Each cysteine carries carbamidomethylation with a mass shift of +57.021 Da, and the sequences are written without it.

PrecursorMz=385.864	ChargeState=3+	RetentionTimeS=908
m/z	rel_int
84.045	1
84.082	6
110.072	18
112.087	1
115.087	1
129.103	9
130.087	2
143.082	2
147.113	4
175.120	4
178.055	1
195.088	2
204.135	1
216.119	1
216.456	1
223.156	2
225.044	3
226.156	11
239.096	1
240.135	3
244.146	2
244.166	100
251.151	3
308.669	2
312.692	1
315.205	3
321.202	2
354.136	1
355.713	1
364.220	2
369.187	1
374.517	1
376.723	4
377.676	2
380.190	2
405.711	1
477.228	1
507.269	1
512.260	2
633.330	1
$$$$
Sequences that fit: {"HLQQHGHNGK": "99%"}
Mods: none
Elemental formula: C48H74N20O14
Explained intensity: 25%
Cleavages seen: 5 of 9
Species: Ectocarpus siliculosus
Observed mass: 1154.570 Da
Identified fragments:
84.045  imm Q-NH3
84.082  imm K-NH3
110.072  imm H
129.103  y1-H2O
130.087  y1-NH3
147.113  y1
204.135  y2
223.156  a2
251.151  b2
380.190  precursor-NH3+++
507.269  b4
512.260  y5

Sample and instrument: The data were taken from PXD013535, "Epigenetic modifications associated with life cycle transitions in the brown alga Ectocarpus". Species of origin: Ectocarpus siliculosus. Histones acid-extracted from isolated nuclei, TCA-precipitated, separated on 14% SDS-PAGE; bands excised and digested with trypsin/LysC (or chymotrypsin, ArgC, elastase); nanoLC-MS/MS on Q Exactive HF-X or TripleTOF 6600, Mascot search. Sample conditions: strain: Ec32; material: histones from isolated nuclei; extract: acid-extracted histones, SDS-PAGE gel band, protease digest. The peptides result from digestion with trypsin. Note that the data were acquired on Q Exactive HF-X with HCD fragmentation.